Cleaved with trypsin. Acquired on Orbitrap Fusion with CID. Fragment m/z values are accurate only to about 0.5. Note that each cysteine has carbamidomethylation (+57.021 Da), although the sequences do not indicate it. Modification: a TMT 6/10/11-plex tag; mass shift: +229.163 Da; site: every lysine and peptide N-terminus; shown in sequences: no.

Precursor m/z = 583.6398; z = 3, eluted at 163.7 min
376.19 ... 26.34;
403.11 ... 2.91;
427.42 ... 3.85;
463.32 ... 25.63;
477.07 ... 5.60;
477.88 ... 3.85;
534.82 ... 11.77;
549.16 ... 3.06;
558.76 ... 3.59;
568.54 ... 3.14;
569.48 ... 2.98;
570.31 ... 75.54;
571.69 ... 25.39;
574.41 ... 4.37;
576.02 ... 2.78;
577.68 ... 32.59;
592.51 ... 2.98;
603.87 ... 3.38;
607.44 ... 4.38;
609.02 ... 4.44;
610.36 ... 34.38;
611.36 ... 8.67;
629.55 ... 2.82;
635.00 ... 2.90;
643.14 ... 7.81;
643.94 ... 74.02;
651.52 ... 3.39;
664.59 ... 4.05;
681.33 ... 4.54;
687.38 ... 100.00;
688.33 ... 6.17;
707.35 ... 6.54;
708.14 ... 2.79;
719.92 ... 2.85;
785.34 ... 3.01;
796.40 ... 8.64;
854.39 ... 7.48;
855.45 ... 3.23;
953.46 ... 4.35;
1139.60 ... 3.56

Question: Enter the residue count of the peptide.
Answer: Number of residues: 12.

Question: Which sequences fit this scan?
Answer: SAMGMFVDAFSK
Confidence in the match: 0.99

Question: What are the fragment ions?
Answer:
m/z 376.19: y1
m/z 463.32: y2
m/z 534.82: b8++
m/z 570.31: b9++
m/z 577.68: p-H2O+++
m/z 610.36: y3
m/z 611.36: y3 isotope
m/z 643.94: b10++
m/z 687.38: b11++
m/z 707.35: b5
m/z 796.40: y5
m/z 854.39: b6
m/z 855.45: b6 isotope
m/z 953.46: b7
m/z 1139.60: b9

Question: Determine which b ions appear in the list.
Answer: b5, b6, b7, b8, b9, b10 and b11.

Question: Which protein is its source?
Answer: Exocyst complex component 8 (EXOC8, Q8IYI6), residues 495 to 506.